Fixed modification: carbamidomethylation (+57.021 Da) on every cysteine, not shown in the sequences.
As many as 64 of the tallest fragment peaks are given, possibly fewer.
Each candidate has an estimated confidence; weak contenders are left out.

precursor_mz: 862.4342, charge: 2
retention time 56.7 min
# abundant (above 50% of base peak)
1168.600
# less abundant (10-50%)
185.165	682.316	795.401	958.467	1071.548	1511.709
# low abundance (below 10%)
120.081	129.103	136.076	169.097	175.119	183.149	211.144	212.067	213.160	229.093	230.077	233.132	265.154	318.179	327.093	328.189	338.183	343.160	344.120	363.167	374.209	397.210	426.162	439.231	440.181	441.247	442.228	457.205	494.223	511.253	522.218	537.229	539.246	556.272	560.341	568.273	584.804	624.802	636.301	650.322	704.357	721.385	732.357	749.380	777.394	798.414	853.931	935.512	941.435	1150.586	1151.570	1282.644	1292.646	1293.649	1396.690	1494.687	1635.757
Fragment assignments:
175.119,y1
338.183,y2
439.231,y3
568.273,y4
682.316,y5
795.401,y6
958.467,y7
1071.548,y8
1168.600,y9
584.804,y9^2
1282.644,y10
1396.690,y11
1511.709,y12
213.160,b2
328.189,b3
442.228,b4
556.272,b5
777.394,y6-H2O
941.435,y7-NH3
1150.586,y9-H2O
1151.570,y9-NH3
1494.687,y12-NH3
539.246,b5-NH3
636.301,b6-NH3
749.380,b7-NH3
185.165,a2
853.931,precursor-NH3^2
183.149,int. PL-CO
211.144,int. PL
229.093,int. NN
230.077,int. DN
343.160,int. LDN
344.120,int. DNN
374.209,int. PLY
457.205,int. LDNN
136.076,immonium Y
Proposed peptide: VLDNNPLYLNETYR (confidence 99%)
Chemical formula: C77H118N20O25
Theoretical neutral mass: 1722.8577 Da
From protein: UBC core domain-containing protein (SMACR_04618, A0A8S9A4Y1)
Protein's organism: Sordaria macrospora
Observed mass: 1722.854 Da
Order not shown by the fragments: V1-L2

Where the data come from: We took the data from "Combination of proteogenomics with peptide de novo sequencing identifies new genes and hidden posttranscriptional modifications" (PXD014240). Sample source (organism): Sordaria macrospora. Recorded for this sample: strain: R19027 (wild type); genotype: wild type; genome: PRJNA391581; material: mycelium; time: 7 days; medium: BMM liquid medium; method: trypsin digestion, pH 8. The enzyme used for digestion was trypsin.